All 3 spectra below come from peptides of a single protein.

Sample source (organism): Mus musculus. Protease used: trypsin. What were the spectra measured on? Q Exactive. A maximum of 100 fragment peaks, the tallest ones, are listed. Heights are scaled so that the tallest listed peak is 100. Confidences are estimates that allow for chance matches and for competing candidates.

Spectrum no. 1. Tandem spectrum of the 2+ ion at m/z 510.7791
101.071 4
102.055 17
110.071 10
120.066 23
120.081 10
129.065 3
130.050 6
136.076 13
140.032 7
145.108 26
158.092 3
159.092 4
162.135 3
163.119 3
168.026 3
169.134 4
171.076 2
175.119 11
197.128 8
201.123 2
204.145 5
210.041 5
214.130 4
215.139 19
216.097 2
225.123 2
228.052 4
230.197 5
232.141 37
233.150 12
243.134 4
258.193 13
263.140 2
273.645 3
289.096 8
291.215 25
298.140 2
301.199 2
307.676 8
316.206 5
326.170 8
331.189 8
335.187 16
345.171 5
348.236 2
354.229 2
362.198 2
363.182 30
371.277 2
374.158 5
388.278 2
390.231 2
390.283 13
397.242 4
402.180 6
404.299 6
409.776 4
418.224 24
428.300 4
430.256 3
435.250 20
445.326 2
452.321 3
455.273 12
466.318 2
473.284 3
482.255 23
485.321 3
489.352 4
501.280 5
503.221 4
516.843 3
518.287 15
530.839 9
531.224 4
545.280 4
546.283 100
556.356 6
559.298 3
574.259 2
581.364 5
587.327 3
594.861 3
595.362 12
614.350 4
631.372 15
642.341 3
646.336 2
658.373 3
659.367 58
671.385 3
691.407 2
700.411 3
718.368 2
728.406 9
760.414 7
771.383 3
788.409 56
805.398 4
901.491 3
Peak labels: b3 at 546.283, b4 at 659.367, b5 at 788.409, intact tag at 145.108, b2 at 418.224, y1 at 120.066, y2-H2O at 215.139, y1-H2O at 102.055, a3 at 518.287, a4 at 631.372, b1 at 258.193, y2 at 233.150, a5 at 760.414, int. C[+57.0215]QL at 402.180, a1 at 230.197, int. C[+57.0215]QLE at 531.224, Q immonium at 101.071, b5-NH3 at 771.383, b6 at 901.491, b4-NH3 at 642.341, a2 at 390.231
Possible sequences:
#1 [+144.1021]-IC[+57.0215]QLELT	high

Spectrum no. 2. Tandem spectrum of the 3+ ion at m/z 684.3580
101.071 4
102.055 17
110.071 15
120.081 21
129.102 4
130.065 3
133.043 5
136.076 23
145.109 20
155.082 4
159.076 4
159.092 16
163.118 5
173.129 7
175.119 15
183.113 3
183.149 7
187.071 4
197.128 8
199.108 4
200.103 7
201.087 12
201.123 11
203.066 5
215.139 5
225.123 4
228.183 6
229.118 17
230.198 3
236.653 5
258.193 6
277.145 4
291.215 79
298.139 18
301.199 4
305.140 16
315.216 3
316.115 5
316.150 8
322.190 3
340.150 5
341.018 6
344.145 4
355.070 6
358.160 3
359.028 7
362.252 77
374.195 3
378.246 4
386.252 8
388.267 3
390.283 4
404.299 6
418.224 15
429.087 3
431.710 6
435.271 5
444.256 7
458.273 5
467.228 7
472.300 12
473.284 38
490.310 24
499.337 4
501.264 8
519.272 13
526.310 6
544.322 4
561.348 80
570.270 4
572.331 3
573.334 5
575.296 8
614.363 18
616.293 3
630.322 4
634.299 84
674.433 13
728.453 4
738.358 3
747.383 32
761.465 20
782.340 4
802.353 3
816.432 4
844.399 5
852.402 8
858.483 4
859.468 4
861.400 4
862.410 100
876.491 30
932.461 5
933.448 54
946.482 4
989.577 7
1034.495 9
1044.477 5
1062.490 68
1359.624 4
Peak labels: b6 at 862.410, b4 at 634.299, y4 at 561.348, y1 at 291.215, y2 at 362.252, b8 at 1062.490, b7 at 933.448, y3-NH3 at 473.284, b5 at 747.383, y7 at 876.491, y3 at 490.310, intact tag at 145.109, y6 at 761.465, int. IDS-H2O at 298.139, int. DL at 229.118, E immonium at 102.055, b1 at 305.140, b2 at 418.224, y5 at 674.433, b3 at 519.272, y3-H2O at 472.300, int. AE at 201.087, int. SL at 201.123, a8 at 1034.495, int. LT-H2O at 197.128, b3-H2O at 501.264, int. IDS at 316.150, int. AQ at 200.103, int. SL-CO at 173.129, y8 at 989.577, int. DAE at 316.115, b6-H2O at 844.399, int. DS at 203.066, b8-H2O at 1044.477, int. LT at 215.139, C(cam) immonium at 133.043, int. EID-H2O at 340.150, b11-H2O at 1359.624, y4-NH3 at 544.322, int. DA at 187.071, Q immonium at 101.071, y7-H2O at 858.483, int. DA-CO at 159.076, a1 at 277.145, y7-NH3 at 859.468, int. DLD at 344.145, int. EID at 358.160, int. SL-H2O at 183.113, b4-H2O at 616.293
Possible sequences:
#1 [+144.1021]-C[+57.0215]LTDLDAEIDSLAQAK[+144.1021]	high

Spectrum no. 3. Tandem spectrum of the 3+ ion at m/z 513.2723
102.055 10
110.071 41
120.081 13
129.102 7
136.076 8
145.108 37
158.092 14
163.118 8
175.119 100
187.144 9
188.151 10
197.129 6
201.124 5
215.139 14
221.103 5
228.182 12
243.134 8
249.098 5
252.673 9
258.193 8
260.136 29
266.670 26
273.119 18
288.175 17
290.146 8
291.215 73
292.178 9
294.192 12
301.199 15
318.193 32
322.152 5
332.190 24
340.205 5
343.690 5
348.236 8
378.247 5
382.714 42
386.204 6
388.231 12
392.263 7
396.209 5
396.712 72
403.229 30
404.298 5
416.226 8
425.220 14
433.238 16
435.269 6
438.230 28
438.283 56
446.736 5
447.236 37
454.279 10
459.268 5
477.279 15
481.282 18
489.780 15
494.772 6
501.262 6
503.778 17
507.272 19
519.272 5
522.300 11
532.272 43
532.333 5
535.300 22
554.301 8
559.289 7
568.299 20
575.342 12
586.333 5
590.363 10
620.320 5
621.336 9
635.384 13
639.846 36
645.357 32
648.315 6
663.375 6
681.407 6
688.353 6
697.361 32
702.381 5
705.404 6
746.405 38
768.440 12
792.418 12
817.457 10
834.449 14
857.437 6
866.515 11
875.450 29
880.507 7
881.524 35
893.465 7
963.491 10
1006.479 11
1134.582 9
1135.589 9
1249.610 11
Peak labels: y1 at 175.119, b4^2 at 396.712, y4 at 532.272, y6 at 746.405, intact tag at 145.108, b5^2 at 447.236, y9^2 at 639.846, y5 at 645.357, y3 at 403.229, b1 at 260.136, y7 at 875.450, y7^2 at 438.230, b2^2 at 266.670, b3^2 at 332.190, b7^2 at 568.299, precursor-H2O^3 at 507.272, y2-NH3 at 273.119, b6^2 at 503.778, int. TL at 215.139, y1-NH3 at 158.092, a3 at 635.384, b4 at 792.418, y8 at 1006.479, E immonium at 102.055, b7 at 1135.589, int. TL-CO at 187.144, y2 at 290.146, int. LE at 243.134, b7-H2O^2 at 559.289, b5 at 893.465, b3 at 663.375, y7-H2O at 857.437, y3-NH3 at 386.204, int. TL-H2O at 197.129, b6-H2O^2 at 494.772, b2 at 532.333
Possible sequences:
#1 [+144.1021]-DK[+144.1021]METLEIDR	fairly high

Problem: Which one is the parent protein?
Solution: Tektin-2 (Tekt2, Q922G7).

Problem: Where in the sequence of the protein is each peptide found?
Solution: CLTDLDAEIDSLAQAK (81-96), DKMETLEIDR (178-187), ICQLELT (424-430).

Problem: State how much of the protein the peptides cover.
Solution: That is 33 of 430 residues, so 8%.